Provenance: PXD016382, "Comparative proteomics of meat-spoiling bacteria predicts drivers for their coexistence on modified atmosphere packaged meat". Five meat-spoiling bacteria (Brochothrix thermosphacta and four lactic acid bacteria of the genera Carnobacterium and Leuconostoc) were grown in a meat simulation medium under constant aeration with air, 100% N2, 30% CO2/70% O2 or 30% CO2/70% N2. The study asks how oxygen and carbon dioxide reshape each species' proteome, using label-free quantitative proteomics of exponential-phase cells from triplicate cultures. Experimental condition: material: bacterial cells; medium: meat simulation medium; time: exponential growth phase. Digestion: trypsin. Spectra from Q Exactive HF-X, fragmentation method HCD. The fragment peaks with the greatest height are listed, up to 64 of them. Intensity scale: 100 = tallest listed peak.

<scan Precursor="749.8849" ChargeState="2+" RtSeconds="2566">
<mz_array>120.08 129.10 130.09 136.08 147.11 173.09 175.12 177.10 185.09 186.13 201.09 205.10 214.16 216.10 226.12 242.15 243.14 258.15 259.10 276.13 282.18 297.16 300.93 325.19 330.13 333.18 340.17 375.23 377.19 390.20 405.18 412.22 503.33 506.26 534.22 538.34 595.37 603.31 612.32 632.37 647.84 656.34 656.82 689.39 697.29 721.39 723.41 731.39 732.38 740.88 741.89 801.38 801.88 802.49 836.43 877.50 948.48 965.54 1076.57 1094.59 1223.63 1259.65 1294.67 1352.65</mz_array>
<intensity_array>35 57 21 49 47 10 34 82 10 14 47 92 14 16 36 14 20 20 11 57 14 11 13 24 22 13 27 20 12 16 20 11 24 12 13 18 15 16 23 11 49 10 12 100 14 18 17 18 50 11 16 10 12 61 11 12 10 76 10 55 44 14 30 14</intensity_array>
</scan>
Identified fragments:
y1	147.11
y3	375.23
y5	632.37
y6	689.39
y7	802.49
y8	965.54
y9	1094.59
y10	1223.63
y10(2+)	612.32
y11	1294.67
y11(2+)	647.84
b2	205.10
b3	276.13
b4	405.18
b5	534.22
b6	697.29
b12	1352.65
y1-18	129.10
y1-17	130.09
y2-18	258.15
y9-18	1076.57
y10-18(2+)	603.31
a2	177.10
a4	377.19
p-18(2+)	740.88
int. AE-28	173.09
int. AE	201.09
int. EE	259.10
int. AEE	330.13
imm. F	120.08
imm. Y	136.08
Peptide: GFAEEYLGEKVEK
How sure: high, 99%
PTMs: none; Molecular formula: C68H103N15O23; Theoretical neutral mass: 1497.7351 Da; Precursor error: +13.4 ppm; Bond coverage: 9 of 12; Order not fixed by the main ion series: G1-F2, E9-K10, V11-E12